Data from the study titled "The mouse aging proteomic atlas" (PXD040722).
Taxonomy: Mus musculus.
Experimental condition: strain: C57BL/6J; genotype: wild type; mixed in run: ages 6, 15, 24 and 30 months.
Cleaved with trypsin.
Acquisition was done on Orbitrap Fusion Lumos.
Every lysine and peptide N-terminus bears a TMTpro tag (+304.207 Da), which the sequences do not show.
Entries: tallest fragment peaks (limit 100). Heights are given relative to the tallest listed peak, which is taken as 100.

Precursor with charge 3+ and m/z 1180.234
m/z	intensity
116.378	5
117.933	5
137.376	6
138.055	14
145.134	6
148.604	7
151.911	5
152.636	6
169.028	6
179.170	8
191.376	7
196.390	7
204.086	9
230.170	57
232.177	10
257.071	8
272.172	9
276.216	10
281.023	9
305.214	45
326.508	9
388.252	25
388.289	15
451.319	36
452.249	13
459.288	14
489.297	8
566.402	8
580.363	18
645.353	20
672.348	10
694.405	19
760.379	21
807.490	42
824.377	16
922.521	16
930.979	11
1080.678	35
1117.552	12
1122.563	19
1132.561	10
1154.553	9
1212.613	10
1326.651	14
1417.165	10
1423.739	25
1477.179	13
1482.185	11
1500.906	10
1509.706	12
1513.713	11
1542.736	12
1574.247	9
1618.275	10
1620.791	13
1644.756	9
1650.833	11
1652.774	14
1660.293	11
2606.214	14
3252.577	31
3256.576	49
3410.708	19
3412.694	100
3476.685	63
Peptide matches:
  M(+15.99)AADDVEEYM(+15.99)IERPEPEFQDLNEK, probability 90%
Mods: oxidation on M1 and oxidation on M10 | Calculated mass: 3537.6777 Da | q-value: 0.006 | Protein: Programmed cell death protein 10 (Pdcd10, Q8VE70) | Protein positions: 83-106 | Species: Mus musculus | Observed mass: 3537.680 Da | Stretches of unproven order: A2-D5, V6-E15, P16-Q19
Interpreted peaks: [(305.214, "intact tag"), (807.490, "y4"), (451.319, "y1"), (1423.739, "y9"), (760.379, "b5-CH4SO"), (645.353, "b4-CH4SO"), (694.405, "y3"), (580.363, "y2"), (922.521, "y5"), (824.377, "b5"), (459.288, "b2-CH4SO"), (452.249, "b1")]